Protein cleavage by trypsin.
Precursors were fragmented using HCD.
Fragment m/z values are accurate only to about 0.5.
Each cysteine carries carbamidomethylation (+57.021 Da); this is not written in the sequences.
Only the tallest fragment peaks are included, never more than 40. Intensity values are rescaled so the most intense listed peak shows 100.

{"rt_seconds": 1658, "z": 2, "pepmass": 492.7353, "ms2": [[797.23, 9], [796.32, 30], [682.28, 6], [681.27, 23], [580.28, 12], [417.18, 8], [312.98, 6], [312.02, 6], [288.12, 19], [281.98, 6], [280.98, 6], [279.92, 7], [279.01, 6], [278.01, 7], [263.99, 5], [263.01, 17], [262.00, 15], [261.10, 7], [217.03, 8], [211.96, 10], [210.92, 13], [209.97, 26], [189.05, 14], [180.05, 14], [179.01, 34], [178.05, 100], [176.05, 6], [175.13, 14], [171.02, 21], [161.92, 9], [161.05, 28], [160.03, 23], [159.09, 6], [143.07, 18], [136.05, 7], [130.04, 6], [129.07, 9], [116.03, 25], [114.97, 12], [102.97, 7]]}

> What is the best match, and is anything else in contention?
- STDTYELR (99%)

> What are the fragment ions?
y1 175.13 | y2 288.12 | y3 417.18 | y4 580.28 | y5 681.27 | y6 796.32 | b2 189.05 | b2-H2O 171.02 | a2 161.05 | Y immonium 136.05 | y5 M+1 682.28 | y6 M+1 797.23